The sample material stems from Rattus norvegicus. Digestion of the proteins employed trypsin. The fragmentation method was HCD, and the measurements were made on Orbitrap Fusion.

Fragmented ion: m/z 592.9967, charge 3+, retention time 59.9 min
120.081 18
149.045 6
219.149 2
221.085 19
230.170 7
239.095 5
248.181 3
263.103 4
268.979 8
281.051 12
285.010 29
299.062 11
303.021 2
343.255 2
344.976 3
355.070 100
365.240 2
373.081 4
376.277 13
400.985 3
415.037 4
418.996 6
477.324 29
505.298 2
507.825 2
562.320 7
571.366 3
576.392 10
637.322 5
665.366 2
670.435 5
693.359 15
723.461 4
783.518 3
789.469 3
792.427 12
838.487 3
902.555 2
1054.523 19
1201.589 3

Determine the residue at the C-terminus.
Lysine, i.e. K.

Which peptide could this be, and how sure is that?
(tmt)-FQGMVFDFVTK(tmt) - near certain, 99%

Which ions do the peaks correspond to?
376.277 is y1, 477.324 is y2, 576.392 is y3, 723.461 is y4, 838.487 is y5, 505.298 is b2, 562.320 is b3, 693.359 is b4, 792.427 is b5, 1054.523 is b7, 1201.589 is b8, 665.366 is a4, 120.081 is imm. F, 230.170 is tag ion

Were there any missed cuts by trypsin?
Zero.